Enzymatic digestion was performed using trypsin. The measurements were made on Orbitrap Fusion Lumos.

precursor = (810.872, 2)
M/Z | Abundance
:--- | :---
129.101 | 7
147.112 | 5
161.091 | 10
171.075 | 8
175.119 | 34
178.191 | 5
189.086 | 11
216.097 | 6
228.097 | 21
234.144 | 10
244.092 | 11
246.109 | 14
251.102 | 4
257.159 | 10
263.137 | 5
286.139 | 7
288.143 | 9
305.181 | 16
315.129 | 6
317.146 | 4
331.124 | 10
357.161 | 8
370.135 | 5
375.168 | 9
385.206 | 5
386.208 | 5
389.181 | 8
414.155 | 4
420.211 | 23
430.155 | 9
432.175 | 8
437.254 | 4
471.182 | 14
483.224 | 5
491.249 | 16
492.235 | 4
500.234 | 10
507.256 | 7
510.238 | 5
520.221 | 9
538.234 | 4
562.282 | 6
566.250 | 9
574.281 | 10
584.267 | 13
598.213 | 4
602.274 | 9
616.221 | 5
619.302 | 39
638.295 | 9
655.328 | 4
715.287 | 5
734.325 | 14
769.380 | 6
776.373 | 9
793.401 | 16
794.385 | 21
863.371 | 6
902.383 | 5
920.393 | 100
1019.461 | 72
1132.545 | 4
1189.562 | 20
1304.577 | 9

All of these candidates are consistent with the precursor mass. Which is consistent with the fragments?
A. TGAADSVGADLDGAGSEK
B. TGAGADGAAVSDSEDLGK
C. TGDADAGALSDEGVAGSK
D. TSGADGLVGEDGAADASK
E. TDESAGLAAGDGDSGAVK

TSGADGLVGEDGAADASK, option D. b and y ions matched to peaks: 7 for A, 1 for B, 2 for C, 20 for D and 1 for E.

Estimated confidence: near certain
Annotated peaks: y1 147.112, y2 234.144, y3 305.181, y4 420.211, y5 491.249, y6 562.282, y7 619.302, y8 734.325, y9 863.371, y10 920.393, y11 1019.461, y11²⁺ 510.238, y12 1132.545, y13 1189.562, y14 1304.577, b2 189.086, b3 246.109, b4 317.146, b5 432.175, b7 602.274, y1-H2O 129.101, y10-H2O 902.383, b2-H2O 171.075, b3-H2O 228.097, b5-H2O 414.155, b6-H2O 471.182, b7-H2O 584.267, a2 161.091, a7 574.281, int SGA 216.097, int GAD 244.092, int DGL 286.139, int DGAA 315.129, int SGAD 331.124, int DGLV 385.206